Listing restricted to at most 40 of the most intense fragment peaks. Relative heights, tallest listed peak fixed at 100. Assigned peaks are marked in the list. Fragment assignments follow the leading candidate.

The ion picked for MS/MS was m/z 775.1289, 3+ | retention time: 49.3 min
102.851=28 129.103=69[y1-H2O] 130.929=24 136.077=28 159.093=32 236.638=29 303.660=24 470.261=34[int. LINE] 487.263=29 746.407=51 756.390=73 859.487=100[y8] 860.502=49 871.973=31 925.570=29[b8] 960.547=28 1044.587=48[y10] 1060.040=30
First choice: TKLLINELLQLGQGSVIELNK, toss-up, 60%

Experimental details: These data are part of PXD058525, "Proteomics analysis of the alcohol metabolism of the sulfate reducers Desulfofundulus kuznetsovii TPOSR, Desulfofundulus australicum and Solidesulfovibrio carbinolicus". Conditions of this sample: material: cells; genotype: wild type; treatment: electron donor: methanol; dose: 20 mM; medium: sulfate basal medium with cobalt and vitamin B12; time: mid-exponential phase. Digestion protease: trypsin. Instrument: Orbitrap Exploris 480, HCD.